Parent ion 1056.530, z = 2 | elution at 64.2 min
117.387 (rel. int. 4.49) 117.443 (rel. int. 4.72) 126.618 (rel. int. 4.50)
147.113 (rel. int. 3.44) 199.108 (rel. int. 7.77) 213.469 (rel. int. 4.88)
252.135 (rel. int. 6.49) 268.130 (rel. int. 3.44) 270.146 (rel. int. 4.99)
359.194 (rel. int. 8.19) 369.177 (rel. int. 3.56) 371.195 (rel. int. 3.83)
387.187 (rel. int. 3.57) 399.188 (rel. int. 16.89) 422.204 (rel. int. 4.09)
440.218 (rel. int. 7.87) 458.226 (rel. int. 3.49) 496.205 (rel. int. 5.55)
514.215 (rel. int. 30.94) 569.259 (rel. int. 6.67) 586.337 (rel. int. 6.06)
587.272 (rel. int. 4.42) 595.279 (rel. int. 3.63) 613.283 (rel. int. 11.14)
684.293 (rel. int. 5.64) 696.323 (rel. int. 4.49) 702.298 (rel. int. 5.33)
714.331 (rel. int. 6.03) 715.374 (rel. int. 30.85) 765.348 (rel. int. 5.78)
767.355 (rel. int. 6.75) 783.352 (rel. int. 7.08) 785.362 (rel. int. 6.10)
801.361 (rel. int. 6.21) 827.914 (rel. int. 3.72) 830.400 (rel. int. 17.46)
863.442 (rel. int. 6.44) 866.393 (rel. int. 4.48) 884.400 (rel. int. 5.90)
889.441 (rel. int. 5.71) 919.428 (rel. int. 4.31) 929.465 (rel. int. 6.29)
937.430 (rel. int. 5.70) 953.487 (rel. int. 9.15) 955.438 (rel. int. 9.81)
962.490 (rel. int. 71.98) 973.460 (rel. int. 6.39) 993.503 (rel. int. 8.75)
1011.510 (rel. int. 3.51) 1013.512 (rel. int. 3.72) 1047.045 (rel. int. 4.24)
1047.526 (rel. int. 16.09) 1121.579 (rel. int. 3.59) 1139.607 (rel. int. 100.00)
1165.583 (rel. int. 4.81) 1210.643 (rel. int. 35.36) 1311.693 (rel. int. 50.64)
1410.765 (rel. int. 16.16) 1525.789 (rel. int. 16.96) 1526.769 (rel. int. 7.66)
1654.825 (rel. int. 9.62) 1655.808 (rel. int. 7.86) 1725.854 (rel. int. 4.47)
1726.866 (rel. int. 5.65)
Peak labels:
147.113  y1
199.108  internal TP
252.135  internal PTA-H2O
268.130  b3-H2O
270.146  internal PTA
359.194  y3
369.177  b4-H2O
371.195  internal TPTA
387.187  b4
399.188  internal PTAE
440.218  b5-H2O
458.226  b5
514.215  internal PTAED
569.259  b6-H2O
586.337  y5
587.272  b6
613.283  internal PTAEDV
684.293  b7-H2O
702.298  b7
715.374  y6
783.352  b8-H2O
801.361  b8
827.914  y15++
830.400  y7
863.442  y16++
884.400  b9-H2O
929.465  y8
953.487  y18-H2O++
955.438  b10-H2O
962.490  y18++
973.460  b10
1047.526  precursor-H2O++
1121.579  y10-H2O
1139.607  y10
1165.583  b12-H2O
1210.643  y11
1311.693  y12
1410.765  y13
1525.789  y14
1654.825  y15
1725.854  y16
1726.866  y16 13C
Top hit: STPTAEDVTAPLVDERAPDK - confident, 99%
Modifications: none | Molecular formula: C89H146N24O35 | Calculated mass: 2111.0382 Da | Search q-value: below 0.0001 | Measured neutral mass: 2111.045 Da

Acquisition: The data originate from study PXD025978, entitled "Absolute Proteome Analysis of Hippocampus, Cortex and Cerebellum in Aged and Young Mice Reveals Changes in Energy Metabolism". The biological material was derived from Mus musculus. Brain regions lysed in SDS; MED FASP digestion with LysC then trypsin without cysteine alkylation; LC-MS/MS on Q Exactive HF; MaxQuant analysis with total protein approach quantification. Experimental condition: strain: C57BL/10J; extract: SDS lysate, MED FASP LysC and trypsin digest. Cleavage enzyme: trypsin. Recorded with HCD fragmentation (instrument: Q Exactive HF).